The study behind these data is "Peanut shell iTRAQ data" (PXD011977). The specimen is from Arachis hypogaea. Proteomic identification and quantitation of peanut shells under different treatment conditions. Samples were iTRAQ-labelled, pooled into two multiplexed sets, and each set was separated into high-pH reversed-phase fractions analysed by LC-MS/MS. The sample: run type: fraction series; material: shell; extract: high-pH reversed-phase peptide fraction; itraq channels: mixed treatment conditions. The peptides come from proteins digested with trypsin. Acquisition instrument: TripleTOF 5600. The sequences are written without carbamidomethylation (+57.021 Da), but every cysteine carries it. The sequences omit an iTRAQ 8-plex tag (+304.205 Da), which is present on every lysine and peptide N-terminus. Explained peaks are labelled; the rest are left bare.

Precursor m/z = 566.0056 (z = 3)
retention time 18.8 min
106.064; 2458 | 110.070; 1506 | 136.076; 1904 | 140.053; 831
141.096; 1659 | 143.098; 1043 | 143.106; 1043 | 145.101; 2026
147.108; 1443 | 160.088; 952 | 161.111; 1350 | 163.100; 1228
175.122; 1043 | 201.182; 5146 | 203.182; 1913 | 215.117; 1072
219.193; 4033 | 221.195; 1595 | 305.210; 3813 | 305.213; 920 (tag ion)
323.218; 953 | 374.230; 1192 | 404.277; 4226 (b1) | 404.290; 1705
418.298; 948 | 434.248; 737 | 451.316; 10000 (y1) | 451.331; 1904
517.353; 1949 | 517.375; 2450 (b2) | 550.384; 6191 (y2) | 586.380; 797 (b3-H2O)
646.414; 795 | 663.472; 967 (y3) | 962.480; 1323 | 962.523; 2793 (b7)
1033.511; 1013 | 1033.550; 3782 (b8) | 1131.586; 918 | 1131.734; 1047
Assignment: VISAGDDALVK
How sure: high
Monoisotopic mass: 1695.0028 Da; Error: -4.6 ppm; Share of listed intensity explained: 39%; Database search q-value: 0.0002; Observed mass: 1694.995 Da; Order not fixed by the main ion series: S3-D7